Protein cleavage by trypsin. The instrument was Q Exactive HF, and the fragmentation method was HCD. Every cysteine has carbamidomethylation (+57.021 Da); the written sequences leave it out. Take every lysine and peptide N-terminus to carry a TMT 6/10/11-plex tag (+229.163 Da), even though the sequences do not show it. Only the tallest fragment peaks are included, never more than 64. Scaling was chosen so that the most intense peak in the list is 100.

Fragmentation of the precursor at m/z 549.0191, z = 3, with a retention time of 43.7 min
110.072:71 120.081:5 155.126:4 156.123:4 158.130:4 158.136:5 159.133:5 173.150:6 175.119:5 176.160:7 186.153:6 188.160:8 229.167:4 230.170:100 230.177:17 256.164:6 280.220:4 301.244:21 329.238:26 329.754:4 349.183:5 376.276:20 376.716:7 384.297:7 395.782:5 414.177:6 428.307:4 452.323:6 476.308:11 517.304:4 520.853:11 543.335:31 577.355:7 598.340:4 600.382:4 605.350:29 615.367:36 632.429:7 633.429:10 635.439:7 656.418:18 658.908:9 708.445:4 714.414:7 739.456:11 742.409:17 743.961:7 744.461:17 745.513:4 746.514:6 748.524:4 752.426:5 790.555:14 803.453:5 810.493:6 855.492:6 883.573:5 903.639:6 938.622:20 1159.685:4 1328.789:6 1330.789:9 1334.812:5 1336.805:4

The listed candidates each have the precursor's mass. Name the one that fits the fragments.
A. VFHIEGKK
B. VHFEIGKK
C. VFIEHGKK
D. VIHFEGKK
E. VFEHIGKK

Option E: VFEHIGKK.

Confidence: 99%
Annotated peaks:
376.28	y1
790.56	y3
395.78	y3++
903.64	y4
452.32	y4++
520.85	y5++
658.91	y7++
329.24	b1
476.31	b2
605.35	b3
742.41	b4
855.49	b5
301.24	a1
577.36	a3
714.41	a4
414.18	int(FEH)
110.07	Imm-H
120.08	Imm-F
230.17	whole tag